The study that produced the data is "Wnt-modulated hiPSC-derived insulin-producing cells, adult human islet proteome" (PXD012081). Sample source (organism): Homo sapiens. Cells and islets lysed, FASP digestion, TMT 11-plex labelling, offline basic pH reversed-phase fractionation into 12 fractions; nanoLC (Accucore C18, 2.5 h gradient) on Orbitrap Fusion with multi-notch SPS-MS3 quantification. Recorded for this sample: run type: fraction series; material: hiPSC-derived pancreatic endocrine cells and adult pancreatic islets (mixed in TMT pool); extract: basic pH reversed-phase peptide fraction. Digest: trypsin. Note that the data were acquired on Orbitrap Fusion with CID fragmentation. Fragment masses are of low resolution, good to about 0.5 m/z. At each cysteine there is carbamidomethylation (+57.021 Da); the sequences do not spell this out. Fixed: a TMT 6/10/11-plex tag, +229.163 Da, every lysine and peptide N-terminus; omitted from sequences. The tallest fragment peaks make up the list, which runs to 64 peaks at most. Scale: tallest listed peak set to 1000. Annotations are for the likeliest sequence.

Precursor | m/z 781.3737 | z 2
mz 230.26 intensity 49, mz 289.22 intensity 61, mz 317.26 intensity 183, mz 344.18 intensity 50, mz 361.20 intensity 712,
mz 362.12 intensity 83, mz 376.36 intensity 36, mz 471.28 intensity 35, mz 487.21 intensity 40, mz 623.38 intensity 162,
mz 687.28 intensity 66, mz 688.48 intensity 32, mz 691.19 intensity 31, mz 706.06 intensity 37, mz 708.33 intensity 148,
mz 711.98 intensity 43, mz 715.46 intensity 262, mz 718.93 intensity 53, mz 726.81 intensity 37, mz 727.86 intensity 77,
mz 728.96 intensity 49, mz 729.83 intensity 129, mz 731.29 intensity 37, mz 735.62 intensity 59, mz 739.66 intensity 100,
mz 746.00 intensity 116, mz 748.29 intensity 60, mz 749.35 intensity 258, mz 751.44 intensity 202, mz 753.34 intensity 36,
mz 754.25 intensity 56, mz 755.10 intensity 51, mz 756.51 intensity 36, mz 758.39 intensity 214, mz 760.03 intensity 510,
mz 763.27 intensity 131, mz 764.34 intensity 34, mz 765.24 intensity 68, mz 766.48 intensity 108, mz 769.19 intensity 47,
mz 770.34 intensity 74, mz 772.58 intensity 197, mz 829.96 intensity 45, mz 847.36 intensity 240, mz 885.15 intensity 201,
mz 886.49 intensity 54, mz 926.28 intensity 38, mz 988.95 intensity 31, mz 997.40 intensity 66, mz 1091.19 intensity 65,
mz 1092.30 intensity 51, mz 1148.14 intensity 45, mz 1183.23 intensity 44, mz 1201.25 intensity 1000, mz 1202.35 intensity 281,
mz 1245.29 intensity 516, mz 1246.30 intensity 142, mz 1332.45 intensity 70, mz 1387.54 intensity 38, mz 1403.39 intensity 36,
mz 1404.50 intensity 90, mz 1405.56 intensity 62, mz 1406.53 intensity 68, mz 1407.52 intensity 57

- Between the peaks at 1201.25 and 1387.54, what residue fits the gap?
  The step is 186.29; tryptophan (W) has residue mass 186.08 and matches it.

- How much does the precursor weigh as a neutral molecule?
  (m/z − 1.00728) × 2 = 1560.733 Da.

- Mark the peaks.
  y2 +WR at 361.20; y6 at 847.36; y10 at 1245.29; y10 2+ at 623.38; b1 +S at 317.26; b3 +PG at 471.28; b5 +PF at 715.46; b9 at 1201.25; b10 +W at 1387.54; y2-NH3 at 344.18; a1 at 289.22; parent-H2O 2+ at 772.58; y2 isotope at 362.12; b9 isotope at 1202.35; y10 isotope at 1246.30

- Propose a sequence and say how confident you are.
  * SPGPFPNCDWR (secure, 99%)

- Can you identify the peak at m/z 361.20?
  Peak m/z 361.20 -> y2: the last 2 residues (WR), charge 1+.